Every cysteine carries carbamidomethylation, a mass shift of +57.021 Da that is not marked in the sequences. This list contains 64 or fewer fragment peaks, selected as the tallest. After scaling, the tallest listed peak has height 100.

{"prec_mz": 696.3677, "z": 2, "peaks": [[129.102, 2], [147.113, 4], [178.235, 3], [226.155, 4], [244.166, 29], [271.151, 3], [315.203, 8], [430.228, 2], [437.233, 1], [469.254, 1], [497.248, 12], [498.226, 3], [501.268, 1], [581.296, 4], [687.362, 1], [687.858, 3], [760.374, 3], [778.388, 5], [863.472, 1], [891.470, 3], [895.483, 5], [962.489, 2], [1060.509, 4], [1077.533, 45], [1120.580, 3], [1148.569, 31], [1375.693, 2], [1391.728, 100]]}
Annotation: y1-H2O (129.10), y1 (147.11), y2-H2O (226.16), y2 (244.17), b2 (271.15), y3 (315.20), y4 (430.23), b8-H2O++ (437.23), a4 (469.25), b4 (497.25), y5 (501.27), internal PPSIAD (581.30), parent-H2O++ (687.36), parent-NH3++ (687.86), b7-H2O (760.37), b7 (778.39), a8 (863.47), b8 (891.47), y9 (895.48), b10-NH3 (1060.51), b10 (1077.53), a11 (1120.58), b11 (1148.57), parent (1391.73)
Candidate: RNPEPPSIADAPK (prob. 99%)
PTMs: none
Chemical formula: C60H98N18O20
Explained intensity: 96%
Cleavages seen: 8 of 12
Source protein: Nuclear pore protein (LOC113493212, A0A7E5VEY7)
Organism: Trichoplusia ni

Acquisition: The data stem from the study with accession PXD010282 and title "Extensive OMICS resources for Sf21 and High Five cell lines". Species in the dataset: Spodoptera frugiperda and Trichoplusia ni. Recorded for this sample: strain: High Five; material: cells; extract: tryptic peptides, high pH reversed-phase prefractionated; method: MaxQuant Andromeda peak list, HCD FTMS. Digestion: trypsin. Fragment m/z values are singly charged equivalents where a charge could be assigned, and as recorded otherwise.